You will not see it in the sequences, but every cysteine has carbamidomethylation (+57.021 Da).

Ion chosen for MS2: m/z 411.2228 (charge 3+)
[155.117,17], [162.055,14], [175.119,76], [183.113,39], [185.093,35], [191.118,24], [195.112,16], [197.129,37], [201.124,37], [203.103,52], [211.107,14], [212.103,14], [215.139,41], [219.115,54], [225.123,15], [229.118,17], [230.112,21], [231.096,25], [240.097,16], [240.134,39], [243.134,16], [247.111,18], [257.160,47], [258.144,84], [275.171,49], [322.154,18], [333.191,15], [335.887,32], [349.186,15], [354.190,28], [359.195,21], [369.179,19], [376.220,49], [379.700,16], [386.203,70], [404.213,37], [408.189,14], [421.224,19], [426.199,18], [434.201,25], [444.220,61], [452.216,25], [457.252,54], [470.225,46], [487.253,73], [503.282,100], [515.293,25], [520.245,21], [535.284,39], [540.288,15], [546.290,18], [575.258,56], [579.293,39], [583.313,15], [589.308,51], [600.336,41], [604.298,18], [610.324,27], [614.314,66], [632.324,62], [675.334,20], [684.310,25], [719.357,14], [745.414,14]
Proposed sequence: KETQLEVEQK, 0.99
Chemical formula: C52H90N14O20 | Calculated mass: 1230.6456 Da | Cleavages seen: 7 of 9 | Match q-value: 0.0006
Matched peaks: y4 at 503.28 | b2 at 258.14 | b4 at 487.25 | y3-H2O at 386.20 | y5-H2O at 614.31 | y5 at 632.32 | y2 at 275.17 | y2-H2O at 257.16 | b4-NH3 at 470.23 | b5 at 600.34 | b2-H2O at 240.13 | y3 at 404.21 | b3 at 359.20 | b5-NH3 at 583.31 | y6 at 745.41

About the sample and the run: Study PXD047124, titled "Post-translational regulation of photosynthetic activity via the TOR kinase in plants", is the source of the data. The sample derives from Nicotiana benthamiana. Experimental condition: material: leaf; treatment: biotin labelling; time: 2 h; extract: streptavidin enrichment of biotinylated proteins. The protease used was trypsin. Instrument: Q Exactive, HCD.